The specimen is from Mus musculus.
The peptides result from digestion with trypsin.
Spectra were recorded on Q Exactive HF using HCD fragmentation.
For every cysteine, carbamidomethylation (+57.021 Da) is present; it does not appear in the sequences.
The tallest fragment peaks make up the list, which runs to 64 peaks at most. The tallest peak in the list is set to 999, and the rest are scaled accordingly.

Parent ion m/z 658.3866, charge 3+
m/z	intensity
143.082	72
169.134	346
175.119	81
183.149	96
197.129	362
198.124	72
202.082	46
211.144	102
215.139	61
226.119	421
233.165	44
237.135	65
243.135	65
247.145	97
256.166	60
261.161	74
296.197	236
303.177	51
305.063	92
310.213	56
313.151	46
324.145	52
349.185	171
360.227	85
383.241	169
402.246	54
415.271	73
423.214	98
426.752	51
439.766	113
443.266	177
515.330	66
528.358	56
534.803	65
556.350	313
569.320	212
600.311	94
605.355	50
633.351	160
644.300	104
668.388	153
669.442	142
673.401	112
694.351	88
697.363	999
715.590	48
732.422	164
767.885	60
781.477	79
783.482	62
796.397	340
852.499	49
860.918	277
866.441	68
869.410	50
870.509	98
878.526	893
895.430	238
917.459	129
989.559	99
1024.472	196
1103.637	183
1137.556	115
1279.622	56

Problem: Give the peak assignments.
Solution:
mz,ion
383.241,y3
569.320,y4
668.388,y5
781.477,y6
878.526,y7
439.766,y7^2
1103.637,y9
197.129,b2
296.197,b3
443.266,b4
556.350,b5
783.482,b7
870.509,b8
989.559,y8-17
852.499,b8-18
169.134,a2
415.271,a4
528.358,a5
310.213,int. PLV
313.151,int. SPQ
360.227,int. VFL
423.214,int. VWH
633.351,int. PLVWH
732.422,int. PLVWHV

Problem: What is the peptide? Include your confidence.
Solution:
- PVVFLLNSPQPLVWHVK (prob. 99%)

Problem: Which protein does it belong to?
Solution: Transforming growth factor beta receptor type 3 (Tgfbr3, O88393), residues 101 to 117.

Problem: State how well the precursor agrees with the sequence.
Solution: Computed m/z 658.3839, giving +4.1 ppm error.

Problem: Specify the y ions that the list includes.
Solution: y3, y4, y5, y6, y7 and y9.